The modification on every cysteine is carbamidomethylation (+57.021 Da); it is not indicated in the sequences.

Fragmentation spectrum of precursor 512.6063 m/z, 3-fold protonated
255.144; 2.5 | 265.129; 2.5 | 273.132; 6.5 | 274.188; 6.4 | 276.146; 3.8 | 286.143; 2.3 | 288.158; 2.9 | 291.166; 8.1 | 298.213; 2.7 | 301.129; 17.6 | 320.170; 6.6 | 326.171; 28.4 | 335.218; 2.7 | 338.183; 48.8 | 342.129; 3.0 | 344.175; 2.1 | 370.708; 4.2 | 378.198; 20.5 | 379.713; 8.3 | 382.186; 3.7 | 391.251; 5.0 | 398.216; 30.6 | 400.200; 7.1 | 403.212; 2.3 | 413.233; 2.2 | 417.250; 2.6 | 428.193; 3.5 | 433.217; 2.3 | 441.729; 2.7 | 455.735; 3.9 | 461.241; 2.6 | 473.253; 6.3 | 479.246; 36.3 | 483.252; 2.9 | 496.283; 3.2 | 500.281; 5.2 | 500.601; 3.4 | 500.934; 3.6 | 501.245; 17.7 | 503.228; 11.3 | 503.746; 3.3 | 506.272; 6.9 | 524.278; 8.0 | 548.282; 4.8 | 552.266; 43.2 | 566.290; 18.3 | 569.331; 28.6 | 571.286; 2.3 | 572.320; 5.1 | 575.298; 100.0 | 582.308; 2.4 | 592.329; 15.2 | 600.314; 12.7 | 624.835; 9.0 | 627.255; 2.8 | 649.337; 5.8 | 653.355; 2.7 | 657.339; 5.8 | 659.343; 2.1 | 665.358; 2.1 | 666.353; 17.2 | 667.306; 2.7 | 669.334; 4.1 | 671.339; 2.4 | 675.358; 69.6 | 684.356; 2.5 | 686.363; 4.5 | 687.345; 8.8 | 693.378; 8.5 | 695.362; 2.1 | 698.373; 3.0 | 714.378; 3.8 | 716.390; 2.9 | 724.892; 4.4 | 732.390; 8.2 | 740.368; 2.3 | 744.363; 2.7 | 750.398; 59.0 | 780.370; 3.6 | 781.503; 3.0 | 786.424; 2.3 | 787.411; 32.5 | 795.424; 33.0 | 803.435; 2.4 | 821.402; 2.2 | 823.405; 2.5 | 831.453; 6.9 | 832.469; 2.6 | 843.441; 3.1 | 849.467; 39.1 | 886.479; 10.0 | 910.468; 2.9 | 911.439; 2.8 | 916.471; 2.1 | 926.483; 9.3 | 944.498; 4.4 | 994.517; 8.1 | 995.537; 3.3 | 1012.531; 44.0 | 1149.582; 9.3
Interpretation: SVTVHYVGTLTSGSK (99%)
PTMs: none
Share of listed intensity explained: 60%
Bonds covered: 13 of 14
Precursor neutral mass: 1534.797 Da
Residues the ladder does not order: G13-S14
Peak labels: internal HY-CO at 273.132, b3 at 288.158, y3 at 291.166, internal HY at 301.129, y7-H2O++ at 338.183, b6++ at 344.175, y4 at 378.198, internal VHY at 400.200, y5-H2O at 461.241, y5 at 479.246, internal TVHY at 501.245, b5-H2O at 506.272, b5 at 524.278, y11-H2O++ at 566.290, y11++ at 575.298, y6 at 592.329, y12++ at 624.835, y13-H2O++ at 666.353, b6-H2O at 669.334, y13++ at 675.358, b6 at 687.345, y7 at 693.378, b14++ at 695.362, y14++ at 724.892, y8-H2O at 732.390, y8 at 750.398, b7 at 786.424, y9-H2O at 831.453, b8 at 843.441, y9 at 849.467, b9-H2O at 926.483, y10-H2O at 994.517, y10 at 1012.531, y11 at 1149.582
Looks chimeric with: HVTWPEVR, charge 2, m/z 512.27; its peaks: y2 at 274.188, y4 at 500.281, y5 at 686.363, y6 at 787.411, y7 at 886.479

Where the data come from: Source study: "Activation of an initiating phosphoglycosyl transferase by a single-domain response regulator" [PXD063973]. The sample originates from Myxococcus xanthus DK 1622. The sample: strain: DK1622 background; material: cells. Enzyme: trypsin. Spectra were recorded on Orbitrap Exploris 480 using HCD fragmentation.